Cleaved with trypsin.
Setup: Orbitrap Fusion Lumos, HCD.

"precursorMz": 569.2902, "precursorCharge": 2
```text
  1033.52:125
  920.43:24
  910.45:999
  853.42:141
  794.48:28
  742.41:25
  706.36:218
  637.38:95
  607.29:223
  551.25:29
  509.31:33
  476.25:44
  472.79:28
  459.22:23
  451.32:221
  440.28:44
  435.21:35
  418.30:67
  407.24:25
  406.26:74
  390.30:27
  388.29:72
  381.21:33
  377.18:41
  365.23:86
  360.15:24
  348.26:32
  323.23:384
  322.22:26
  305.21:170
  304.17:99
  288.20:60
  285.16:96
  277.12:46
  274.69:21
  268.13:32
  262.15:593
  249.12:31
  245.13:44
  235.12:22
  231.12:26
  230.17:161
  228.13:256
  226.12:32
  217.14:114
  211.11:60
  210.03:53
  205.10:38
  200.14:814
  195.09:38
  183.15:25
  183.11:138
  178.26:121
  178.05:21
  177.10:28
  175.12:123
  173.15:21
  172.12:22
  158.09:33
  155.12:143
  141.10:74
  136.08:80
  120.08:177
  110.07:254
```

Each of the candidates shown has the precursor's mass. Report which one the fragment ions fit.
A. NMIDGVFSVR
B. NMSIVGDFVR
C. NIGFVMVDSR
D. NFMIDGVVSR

Pick C, NIGFVMVDSR.

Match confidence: 99%
Fragment matches:
120.08 → imm(F)
158.09 → y1-NH3
175.12 → y1
177.10 → GF-CO internal
200.14 → a2
205.10 → GF internal
211.11 → b2-NH3
228.13 → b2
231.12 → VM internal
262.15 → y2
268.13 → b3-NH3
285.16 → b3
304.17 → GFV internal
360.15 → y3-NH3
377.18 → y3
435.21 → GFVM internal
459.22 → y4-NH3
476.25 → y4
607.29 → y5
706.36 → y6
853.42 → y7
910.45 → y8